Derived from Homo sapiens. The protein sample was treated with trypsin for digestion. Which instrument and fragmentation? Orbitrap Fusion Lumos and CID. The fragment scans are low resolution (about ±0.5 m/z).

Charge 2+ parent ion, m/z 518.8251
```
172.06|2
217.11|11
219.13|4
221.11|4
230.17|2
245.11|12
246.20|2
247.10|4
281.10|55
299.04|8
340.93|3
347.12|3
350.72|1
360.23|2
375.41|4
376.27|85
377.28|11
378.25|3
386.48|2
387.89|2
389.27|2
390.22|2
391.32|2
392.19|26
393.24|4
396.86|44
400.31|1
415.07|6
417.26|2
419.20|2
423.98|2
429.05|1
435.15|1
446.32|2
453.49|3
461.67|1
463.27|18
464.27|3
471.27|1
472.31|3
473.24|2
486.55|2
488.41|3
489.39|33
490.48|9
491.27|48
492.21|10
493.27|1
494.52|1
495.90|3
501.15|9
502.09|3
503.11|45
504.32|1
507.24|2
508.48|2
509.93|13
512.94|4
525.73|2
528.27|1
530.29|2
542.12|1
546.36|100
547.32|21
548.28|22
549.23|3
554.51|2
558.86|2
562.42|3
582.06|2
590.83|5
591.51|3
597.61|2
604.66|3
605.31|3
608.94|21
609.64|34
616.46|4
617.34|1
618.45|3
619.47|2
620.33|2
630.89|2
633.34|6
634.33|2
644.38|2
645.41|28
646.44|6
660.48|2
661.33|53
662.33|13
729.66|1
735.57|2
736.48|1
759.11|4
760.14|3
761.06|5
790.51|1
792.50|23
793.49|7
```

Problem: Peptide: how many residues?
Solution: It has 7 residues.

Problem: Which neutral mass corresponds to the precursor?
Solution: It comes to 1035.636 Da, via (m/z − 1.00728) × 2.

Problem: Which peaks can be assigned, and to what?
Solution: 376.27: y1; 489.39: y2; 546.36: y3; 645.41: y4; 792.50: y5; 396.86: y5^2; 245.11: b2; 392.19: b3; 491.27: b4; 548.28: b5; 661.33: b6; 472.31: y2-17; 530.29: b5-18; 217.11: a2; 463.27: a4; 633.34: a6; 509.93: parent-18^2; 377.28: y1 13C; 393.24: b3 13C; 490.48: y2 13C; 492.21: b4 13C; 547.32: y3 13C; 549.23: b5 13C; 646.44: y4 13C; 662.33: b6 13C; 793.49: y5 13C

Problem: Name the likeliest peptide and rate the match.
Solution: MIFVGIK(tmt)
Match probability: 99%

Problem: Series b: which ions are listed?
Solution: b2, b3, b4, b5 and b6.

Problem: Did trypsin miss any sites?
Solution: Zero missed sites.

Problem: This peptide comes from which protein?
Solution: Cytochrome c (CYCS, P99999), residues 81 to 87.

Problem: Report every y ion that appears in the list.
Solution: y1, y2, y3, y4 and y5.